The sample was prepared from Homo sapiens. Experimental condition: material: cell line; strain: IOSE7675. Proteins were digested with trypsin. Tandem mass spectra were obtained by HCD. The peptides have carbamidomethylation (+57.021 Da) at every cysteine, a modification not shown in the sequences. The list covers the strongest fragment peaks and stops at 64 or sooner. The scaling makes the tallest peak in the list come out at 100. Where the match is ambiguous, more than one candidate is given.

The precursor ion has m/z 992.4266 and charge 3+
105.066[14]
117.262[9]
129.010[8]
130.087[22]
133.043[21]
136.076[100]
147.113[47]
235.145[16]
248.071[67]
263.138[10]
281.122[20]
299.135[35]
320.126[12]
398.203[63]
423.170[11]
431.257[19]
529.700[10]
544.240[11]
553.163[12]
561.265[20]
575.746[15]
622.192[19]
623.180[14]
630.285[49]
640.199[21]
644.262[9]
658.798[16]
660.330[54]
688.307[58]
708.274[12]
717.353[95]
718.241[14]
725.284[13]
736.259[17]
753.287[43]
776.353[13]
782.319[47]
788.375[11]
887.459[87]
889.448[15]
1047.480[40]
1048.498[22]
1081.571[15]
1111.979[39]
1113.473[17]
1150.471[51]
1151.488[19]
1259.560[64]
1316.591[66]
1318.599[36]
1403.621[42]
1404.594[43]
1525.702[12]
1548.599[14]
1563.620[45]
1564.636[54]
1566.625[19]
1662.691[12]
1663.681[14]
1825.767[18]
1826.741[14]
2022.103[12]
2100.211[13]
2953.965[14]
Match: SCYNDLPSNVYVCSGPDCGLGNDNAVK (confidence 99%)
Mods: only the fixed ones
Calculated mass: 2974.2532 Da
Share of listed intensity explained: 69%
Bond coverage: 15 of 26
Source protein: Rab proteins geranylgeranyltransferase component A 1 (CHM, P24386)
Protein positions: 563-589
Species: Homo sapiens
Order not fixed by the main ion series: S1-C2, Y3-D5, P7-V10, P16-D17, G19-L20, N22-D23, N24-V26
Peak assignments:
ion	m/z
immonium Y	136.076
y7	717.353
y9	887.459
b2	248.071
y13	1316.591
y12	1259.560
int PSNV	398.203
y6	660.330
b10	1150.471
y12²⁺	630.285
y15²⁺	782.319
y1	147.113
b6	753.287
y14	1403.621
y10	1047.480
y21²⁺	1111.979
int PSN	299.135
y1-NH3	130.087
b5	640.199
immonium C(cam)	133.043
int PSN-H2O	281.122
int PSNVY	561.265
b5-H2O	622.192
y4	431.257
y17	1825.767
b6-NH3	736.259
y13²⁺	658.798
int VY-CO	235.145
y16+i	1663.681
b5-NH3	623.180
a6	725.284
y16	1662.691
int YVC	423.170
int VY	263.138